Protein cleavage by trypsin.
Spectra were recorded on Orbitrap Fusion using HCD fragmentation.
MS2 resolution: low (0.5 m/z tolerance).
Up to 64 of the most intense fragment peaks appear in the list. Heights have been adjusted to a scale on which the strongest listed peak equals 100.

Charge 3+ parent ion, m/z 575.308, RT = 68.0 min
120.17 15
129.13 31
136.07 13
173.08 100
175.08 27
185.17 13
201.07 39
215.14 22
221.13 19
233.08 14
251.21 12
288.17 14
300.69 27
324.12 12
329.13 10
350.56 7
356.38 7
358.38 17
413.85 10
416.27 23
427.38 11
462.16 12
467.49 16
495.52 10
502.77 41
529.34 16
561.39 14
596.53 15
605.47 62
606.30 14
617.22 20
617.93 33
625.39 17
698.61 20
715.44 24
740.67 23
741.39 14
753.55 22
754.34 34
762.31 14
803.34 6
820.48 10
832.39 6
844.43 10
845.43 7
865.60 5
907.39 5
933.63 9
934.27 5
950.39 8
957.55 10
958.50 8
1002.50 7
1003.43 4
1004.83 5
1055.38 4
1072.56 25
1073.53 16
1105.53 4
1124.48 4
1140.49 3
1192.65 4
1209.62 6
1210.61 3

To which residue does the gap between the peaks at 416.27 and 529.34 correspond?
They sit 113.07 apart, and that matches leucine or isoleucine (L/I) (residue mass 113.08).

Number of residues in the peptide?
The peptide has 14 residues.

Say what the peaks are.
173.08: a(2) | 175.08: y(1) | 201.07: b(2) | 288.17: y(2) | 300.69: y(5)++ | 329.13: b(3) | 358.38: y(6)++ or y(9)+++ | 413.85: y(7)-H2O++ | 416.27: y(3) | 529.34: y(4) | 596.53: y(10)-H2O++ | 605.47: y(10)++ | 698.61: y(11)++ | 715.44: y(6) | 753.55: y(12)-H2O++ | 762.31: y(12)++ | 844.43: y(7) | 845.43: y(7) isotope | 957.55: y(8) | 1072.56: y(9) | 1073.53: y(9) isotope | 1124.48: b(9) | 1192.65: y(10)-NH3 | 1209.62: y(10) | 1210.61: y(10) isotope

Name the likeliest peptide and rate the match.
SLQWHDLEDALKLR
Probability: 0.99

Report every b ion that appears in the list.
b2, b3 and b9.

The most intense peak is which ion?
Ion: a(2). m/z: 173.08. Corresponds to the first 2 residues (SL), charge 1+, minus CO.

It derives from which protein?
MICOS complex subunit MIC60 (immt.L, A0A974DWF5), residues 281 to 294; the same sequence is also encoded elsewhere (other genes: 1).

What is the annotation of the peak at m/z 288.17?
The peak at m/z 288.17 belongs to y(2), i.e. the last 2 residues (LR), charge 1+.